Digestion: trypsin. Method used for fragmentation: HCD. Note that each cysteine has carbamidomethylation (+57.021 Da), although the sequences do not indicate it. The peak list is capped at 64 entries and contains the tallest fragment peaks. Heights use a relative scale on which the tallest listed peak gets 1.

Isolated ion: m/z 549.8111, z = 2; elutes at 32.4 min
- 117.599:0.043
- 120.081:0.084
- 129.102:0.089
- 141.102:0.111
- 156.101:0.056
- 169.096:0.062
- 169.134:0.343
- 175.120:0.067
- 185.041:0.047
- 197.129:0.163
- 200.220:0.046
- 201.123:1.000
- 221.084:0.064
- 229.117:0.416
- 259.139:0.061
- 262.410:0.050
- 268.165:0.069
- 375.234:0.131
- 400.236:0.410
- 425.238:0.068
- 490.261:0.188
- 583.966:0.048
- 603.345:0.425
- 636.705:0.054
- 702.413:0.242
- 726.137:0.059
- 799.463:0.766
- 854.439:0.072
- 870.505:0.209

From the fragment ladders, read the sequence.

Neutral precursor mass: 1097.608 Da, from m/z 549.8111 at charge 2+.

y-ion series, C-terminus onward, starting at 19.018 (water plus a proton):
y1 175.120: +156.102 = R
y3 375.234: +200.114 = a gap (could be L/I + S, or T + V, in either order)
y4 490.261: +115.027 = D
y5 603.345: +113.084 = L/I
y6 702.413: +99.068 = V
y7 799.463: +97.050 = P
y8 870.505: +71.042 = A
MH+ - last y ion: 228.11 = a gap (could be D + L/I, or E + V, or M + P, in either order)

That gives [228.11]APVLD[200.114]R; these steps do not settle the rest. Any L could be I.

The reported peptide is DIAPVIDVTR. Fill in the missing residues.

DI accounts for the 228.11 gap (calc. 228.111).
VT accounts for the 200.114 gap (calc. 200.116).
The peptide's calculated mass is 1097.608 Da.

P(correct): 99%
Peak assignments:
- 141.102: internal AP-CO
- 169.096: internal AP
- 169.134: internal PV-CO
- 175.120: y1
- 197.129: internal PV
- 201.123: a2
- 229.117: b2
- 259.139: y2-NH3
- 268.165: internal APV
- 375.234: y3
- 400.236: y7 2+
- 425.238: internal PVID
- 490.261: y4
- 603.345: y5
- 702.413: y6
- 799.463: y7
- 870.505: y8